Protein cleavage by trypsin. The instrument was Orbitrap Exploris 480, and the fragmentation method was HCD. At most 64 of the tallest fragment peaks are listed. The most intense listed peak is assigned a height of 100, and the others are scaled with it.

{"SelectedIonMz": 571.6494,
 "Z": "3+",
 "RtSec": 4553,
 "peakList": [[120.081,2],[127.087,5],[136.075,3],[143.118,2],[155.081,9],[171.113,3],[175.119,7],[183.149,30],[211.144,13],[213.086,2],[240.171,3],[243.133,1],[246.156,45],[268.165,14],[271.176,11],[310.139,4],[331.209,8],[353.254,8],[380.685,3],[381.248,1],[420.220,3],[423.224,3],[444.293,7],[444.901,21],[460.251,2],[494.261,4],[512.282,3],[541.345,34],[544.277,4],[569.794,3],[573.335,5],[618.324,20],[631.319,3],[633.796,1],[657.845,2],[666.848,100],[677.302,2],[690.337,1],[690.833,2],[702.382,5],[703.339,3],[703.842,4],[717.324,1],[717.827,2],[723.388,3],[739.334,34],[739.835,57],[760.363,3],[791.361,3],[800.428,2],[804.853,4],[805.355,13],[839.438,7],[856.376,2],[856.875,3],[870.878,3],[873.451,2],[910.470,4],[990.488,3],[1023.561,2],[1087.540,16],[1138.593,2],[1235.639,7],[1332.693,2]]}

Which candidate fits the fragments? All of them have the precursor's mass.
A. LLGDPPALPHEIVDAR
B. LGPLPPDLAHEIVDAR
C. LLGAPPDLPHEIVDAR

B, that is, LGPLPPDLAHEIVDAR.

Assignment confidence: 99%
Ions assigned:
127.09: internal GP-CO
143.12: a2
155.08: internal GP
171.11: b2
175.12: y1
183.15: internal PL-CO
211.14: internal PL
213.09: internal PD
240.17: a3
243.13: internal EI
246.16: y2
268.17: b3
310.14: internal PPD
353.25: a4
381.25: b4
420.22: y7²⁺
423.22: internal LPPD
460.25: y4
494.26: internal PPDLA
512.28: y9²⁺
569.79: y10²⁺
573.34: y5
618.32: y11²⁺
631.32: internal PPDLAH
657.85: y12-H2O²⁺
666.85: y12²⁺
702.38: y6
723.39: y13²⁺
800.43: y15²⁺
839.44: y7
910.47: y8
1023.56: y9
1138.59: y10
1235.64: y11
1332.69: y12